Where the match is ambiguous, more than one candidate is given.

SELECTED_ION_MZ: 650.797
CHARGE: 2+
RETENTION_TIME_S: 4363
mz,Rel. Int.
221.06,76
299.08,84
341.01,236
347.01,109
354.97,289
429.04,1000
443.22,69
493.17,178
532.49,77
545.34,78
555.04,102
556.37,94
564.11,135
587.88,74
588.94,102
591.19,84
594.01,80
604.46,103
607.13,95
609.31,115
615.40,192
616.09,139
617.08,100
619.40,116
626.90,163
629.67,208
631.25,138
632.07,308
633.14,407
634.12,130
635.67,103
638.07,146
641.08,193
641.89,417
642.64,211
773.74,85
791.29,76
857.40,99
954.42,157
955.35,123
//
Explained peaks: 347.01: b2 | 493.17: y4 | 564.11: y5 | 607.13: b4-NH3 | 641.89: precursor-H2O(2+) | 954.42: y8
Possible sequences:
#1 WC(cam)YNLAGFNR [90%]
Elemental formula: C59H81N17O15S
Monoisotopic mass: 1299.5819 Da
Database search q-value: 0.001
Source protein: Cytochrome b-c1 complex subunit 7 (PMACD_LOCUS5367, A0A821QWE1)
Location: 19-28
Measured neutral mass: 1299.579 Da

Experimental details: Species sampled: Pieris rapae rapae. The sample: health: wild-caught adult male. Peptides were produced with trypsin as the protease. Measured on Orbitrap Fusion Lumos (CID). The fragment scans are low resolution (about ±0.5 m/z).